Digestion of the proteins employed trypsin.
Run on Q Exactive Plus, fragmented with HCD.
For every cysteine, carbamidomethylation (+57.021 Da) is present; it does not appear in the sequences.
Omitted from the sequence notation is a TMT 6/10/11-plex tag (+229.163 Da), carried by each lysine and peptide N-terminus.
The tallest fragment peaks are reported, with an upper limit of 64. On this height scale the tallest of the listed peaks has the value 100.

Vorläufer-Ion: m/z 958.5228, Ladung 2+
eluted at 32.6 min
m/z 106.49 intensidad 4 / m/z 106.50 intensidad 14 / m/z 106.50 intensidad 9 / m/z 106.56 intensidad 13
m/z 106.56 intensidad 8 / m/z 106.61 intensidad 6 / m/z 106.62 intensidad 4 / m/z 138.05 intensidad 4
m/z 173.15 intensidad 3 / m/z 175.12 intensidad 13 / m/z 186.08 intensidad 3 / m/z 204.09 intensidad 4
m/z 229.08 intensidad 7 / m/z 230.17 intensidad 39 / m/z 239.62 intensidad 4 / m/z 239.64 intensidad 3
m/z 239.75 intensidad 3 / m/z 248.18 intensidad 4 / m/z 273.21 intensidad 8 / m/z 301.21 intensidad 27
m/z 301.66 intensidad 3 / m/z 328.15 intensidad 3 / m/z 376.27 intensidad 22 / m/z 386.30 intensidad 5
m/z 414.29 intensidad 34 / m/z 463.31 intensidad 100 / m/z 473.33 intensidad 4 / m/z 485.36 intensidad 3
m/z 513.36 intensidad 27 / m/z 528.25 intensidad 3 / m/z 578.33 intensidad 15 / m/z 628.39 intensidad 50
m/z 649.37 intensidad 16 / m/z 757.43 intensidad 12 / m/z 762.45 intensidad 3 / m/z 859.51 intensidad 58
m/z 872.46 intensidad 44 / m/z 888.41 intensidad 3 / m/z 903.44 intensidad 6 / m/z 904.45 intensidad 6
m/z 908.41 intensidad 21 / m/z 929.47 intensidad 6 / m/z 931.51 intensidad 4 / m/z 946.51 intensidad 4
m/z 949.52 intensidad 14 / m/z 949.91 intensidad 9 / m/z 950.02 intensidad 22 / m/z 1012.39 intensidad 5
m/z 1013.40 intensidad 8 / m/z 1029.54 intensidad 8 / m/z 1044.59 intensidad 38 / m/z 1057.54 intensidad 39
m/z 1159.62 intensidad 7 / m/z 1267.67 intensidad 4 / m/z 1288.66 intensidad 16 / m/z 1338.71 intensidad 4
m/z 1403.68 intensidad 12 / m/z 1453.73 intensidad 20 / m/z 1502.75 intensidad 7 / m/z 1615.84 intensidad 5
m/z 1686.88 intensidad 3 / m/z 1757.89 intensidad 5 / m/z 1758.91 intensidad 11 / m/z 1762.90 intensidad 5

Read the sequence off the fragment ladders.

The 2+ precursor at m/z 958.5228 corresponds to a neutral mass of 1915.031 Da.

The y series is read from the C-terminus and starts from water plus a proton (19.018):
y1 376.27: +357.25 = K(+229.16)
y2 463.31: +87.04 = S
y3 578.33: +115.02 = D
y4 649.37: +71.04 = A
y5 762.45: +113.08 = L/I
y6 859.51: +97.06 = P
y8 1044.59: +185.08 = a gap that may be A + N, or G + Q (this step gives no order)
y9 1159.62: +115.03 = perhaps D
y10 1288.66: +129.04 = E
y11 1403.68: +115.02 = D
y12 1502.75: +99.07 = V
y13 1615.84: +113.09 = L/I
Last y ion to MH+: 300.20 = A with the terminal +229.16

b-ion ladder, read starting at the N-terminus, from a single proton (1.007):
b1 301.21: +300.20 = A with the terminal +229.16
b2 414.29: +113.08 = L/I
b3 513.36: +99.07 = V
b4 628.39: +115.03 = D
b5 757.43: +129.04 = E
b6 872.46: +115.03 = perhaps D
b7 929.47: +57.01 = G
b8 1057.54: +128.07 = Q
b10 1267.67: +210.13 = a gap that may be L/I + P (this step gives no order)
b11 1338.71: +71.04 = A
b12 1453.73: +115.02 = D
What is left from the last b ion to MH+ less water: 444.30 = a gap that may be K(+229.16) + S (this step gives no order)

These singly charged ions give only part of the sequence: ALVDE{115.03}GQPLADSK. L stands for leucine or isoleucine, which have the same mass.

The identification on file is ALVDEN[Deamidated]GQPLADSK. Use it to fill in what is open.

115.03: N[Deamidated], 115.027 by calculation
Calculated mass 1915.030 Da; observed 1915.031 Da.

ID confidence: 99%
What each peak is: 376.27 y1, 463.31 y2, 578.33 y3, 649.37 y4, 762.45 y5, 859.51 y6, 1044.59 y8, 1159.62 y9, 1288.66 y10, 1403.68 y11, 1502.75 y12, 1615.84 y13, 301.21 b1, 414.29 b2, 513.36 b3, 628.39 b4, 757.43 b5, 872.46 b6, 929.47 b7, 1057.54 b8, 1267.67 b10, 1338.71 b11, 1453.73 b12, 273.21 a1, 386.30 a2, 485.36 a3, 1029.54 a8, 949.52 p-H2O²⁺, 950.02 p-NH3²⁺, 230.17 whole tag